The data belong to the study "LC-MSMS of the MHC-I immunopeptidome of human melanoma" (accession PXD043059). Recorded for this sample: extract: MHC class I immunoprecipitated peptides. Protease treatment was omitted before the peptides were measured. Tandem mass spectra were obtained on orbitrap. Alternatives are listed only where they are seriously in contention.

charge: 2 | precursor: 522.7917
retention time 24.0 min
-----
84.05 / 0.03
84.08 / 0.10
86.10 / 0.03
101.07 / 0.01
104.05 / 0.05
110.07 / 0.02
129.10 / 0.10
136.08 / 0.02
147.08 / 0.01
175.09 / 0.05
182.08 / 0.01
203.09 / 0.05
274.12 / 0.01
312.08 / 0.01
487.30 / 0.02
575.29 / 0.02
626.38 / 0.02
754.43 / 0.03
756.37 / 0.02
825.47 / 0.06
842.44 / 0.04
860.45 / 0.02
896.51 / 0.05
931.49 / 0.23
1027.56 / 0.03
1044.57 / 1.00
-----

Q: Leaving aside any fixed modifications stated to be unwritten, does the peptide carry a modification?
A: No, none.

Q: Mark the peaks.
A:
y4	487.30
b2 +MA	203.09
b3 +A	274.12
b7	842.44
y5-17	626.38
y6-17	754.43
y7-17	825.47
y8-17	896.51
a2	175.09
precursor	1044.57
imm. Q-17	84.05
imm. L/I	86.10
imm. Q	101.07
imm. M	104.05

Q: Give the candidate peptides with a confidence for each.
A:
  MAAQRQRAL (prob. 99%)